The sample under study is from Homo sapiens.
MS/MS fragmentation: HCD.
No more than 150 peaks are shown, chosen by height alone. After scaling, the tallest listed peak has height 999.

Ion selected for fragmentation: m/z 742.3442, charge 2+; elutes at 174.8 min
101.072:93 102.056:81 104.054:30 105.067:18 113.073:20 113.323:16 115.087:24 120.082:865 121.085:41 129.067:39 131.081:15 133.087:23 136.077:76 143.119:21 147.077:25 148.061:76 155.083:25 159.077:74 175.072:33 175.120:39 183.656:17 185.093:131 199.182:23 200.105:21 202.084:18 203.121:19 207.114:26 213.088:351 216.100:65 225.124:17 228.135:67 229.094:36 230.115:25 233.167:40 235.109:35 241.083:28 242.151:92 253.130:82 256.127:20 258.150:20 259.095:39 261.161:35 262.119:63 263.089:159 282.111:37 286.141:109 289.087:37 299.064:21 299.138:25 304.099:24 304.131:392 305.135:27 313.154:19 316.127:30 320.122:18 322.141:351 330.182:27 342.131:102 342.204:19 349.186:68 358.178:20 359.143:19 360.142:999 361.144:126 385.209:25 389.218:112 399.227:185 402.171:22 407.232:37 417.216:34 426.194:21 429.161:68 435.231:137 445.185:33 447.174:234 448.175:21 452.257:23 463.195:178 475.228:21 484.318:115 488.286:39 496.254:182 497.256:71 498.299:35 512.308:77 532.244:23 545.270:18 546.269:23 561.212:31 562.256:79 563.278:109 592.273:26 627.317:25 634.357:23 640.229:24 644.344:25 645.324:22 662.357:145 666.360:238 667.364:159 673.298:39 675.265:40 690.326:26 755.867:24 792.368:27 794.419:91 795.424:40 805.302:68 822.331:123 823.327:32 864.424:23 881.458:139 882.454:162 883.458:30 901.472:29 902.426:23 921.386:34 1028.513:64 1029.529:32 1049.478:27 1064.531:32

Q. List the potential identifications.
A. SSFLQVFNNSPDE 0.99

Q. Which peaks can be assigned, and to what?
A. y1+ (148.061); y2+ (263.089); y3+ (360.142); y4+ (447.174); y5+ (561.212); y6+ (675.265); y7+ (822.331); b2+ (175.072); b3+ (322.141); b4+ (435.231); b6+ (662.357); y3-H2O+ (342.131); y4-H2O+ (429.161); y7-NH3+ (805.302); b3-H2O+ (304.131); b4-H2O+ (417.216); b5-H2O+ (545.270); b6-H2O+ (644.344); b6-NH3+ (645.324); a2+ (147.077); a4+ (407.232); a6+ (634.357); internal-SP (185.093); internal-NS (202.084); internal-SF-CO (207.114); internal-PD (213.088); internal-QV (228.135); internal-NN (229.094); internal-FL-CO (233.167); internal-SF (235.109); internal-LQ (242.151); internal-FL (261.161); internal-FN (262.119); internal-NSP (299.138); internal-NNS (316.127); internal-FLQ (389.218); internal-FNNS (463.195); internal-FLQV (488.286); imm(Q) (101.072); imm(E) (102.056); imm(F) (120.082); imm(F) 13C (121.085); b3-H2O+ 13C (305.135); y3+ 13C (361.144); y4+ 13C (448.175); y7+ 13C (823.327)